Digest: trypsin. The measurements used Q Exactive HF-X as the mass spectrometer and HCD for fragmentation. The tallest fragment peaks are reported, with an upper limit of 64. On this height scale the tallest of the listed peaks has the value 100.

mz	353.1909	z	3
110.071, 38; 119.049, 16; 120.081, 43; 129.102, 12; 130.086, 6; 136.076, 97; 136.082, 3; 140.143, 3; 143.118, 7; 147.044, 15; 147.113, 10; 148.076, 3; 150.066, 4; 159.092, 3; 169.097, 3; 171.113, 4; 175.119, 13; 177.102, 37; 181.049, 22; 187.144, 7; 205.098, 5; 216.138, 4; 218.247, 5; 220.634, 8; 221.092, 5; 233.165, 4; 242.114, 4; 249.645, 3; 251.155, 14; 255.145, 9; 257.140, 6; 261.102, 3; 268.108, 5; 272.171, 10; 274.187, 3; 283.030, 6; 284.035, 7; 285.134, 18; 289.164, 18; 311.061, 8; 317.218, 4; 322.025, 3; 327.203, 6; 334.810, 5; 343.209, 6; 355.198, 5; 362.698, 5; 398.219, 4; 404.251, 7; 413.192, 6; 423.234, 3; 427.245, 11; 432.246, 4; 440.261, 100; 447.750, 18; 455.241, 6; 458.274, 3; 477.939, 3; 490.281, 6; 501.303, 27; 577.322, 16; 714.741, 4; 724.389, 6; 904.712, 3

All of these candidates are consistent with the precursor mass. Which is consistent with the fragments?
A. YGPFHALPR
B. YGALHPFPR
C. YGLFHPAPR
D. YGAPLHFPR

The answer is C.

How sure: 0.99
Matched peaks: immonium H 110.071; immonium F 120.081; immonium Y 136.076; internal-GL-28 143.118; internal-PA 169.097; internal-GL 171.113; y(1) 175.119; y(4)^2 220.634; b(2) 221.092; y(2)-17 255.145; internal-FH-28 257.140; y(2) 272.171; internal-FH 285.134; y(5)^2 289.164; y(3) 343.209; y(6)^2 362.698; internal-LFH 398.219; y(4)-17 423.234; y(4) 440.261; y(8)^2 447.750; internal-GLFH 455.241; y(5) 577.322; y(6) 724.389